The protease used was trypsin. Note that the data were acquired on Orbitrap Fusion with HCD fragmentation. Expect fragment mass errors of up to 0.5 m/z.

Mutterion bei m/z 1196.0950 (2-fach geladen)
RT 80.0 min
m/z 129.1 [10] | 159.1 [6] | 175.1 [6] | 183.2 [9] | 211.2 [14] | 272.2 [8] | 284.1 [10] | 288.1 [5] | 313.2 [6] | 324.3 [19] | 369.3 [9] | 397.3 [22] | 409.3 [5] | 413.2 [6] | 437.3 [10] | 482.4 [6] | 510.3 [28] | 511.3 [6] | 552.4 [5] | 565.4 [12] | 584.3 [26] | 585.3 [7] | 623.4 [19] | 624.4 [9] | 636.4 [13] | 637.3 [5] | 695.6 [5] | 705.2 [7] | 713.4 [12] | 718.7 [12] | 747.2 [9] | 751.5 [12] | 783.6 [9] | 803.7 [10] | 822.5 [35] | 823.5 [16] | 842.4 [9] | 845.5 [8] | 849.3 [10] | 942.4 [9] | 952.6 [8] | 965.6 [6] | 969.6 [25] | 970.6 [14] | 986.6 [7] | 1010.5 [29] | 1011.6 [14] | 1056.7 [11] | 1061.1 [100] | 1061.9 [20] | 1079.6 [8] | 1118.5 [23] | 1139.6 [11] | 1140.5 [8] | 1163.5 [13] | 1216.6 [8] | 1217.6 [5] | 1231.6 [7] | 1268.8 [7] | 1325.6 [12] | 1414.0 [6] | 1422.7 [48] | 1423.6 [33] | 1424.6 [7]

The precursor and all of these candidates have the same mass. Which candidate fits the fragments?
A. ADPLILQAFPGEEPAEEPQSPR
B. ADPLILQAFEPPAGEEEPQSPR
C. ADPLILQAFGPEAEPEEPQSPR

Final answer: A, ADPLILQAFPGEEPAEEPQSPR.

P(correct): 99%
Ions assigned:
a2	159.1
y1	175.1
y2	272.2
b3	284.1
a4	369.3
b4	397.3
a5	482.4
b5	510.3
b5 isotope	511.3
y5	584.3
y5 isotope	585.3
b6	623.4
b6 isotope	624.4
y6	713.4
b7	751.5
b8	822.5
b8 isotope	823.5
y7	842.4
b9-NH3	952.6
b9	969.6
b9 isotope	970.6
y9	1010.5
y9 isotope	1011.6
y10	1139.6
y10 isotope	1140.5
y12	1325.6
y13	1422.7
y13 isotope	1423.6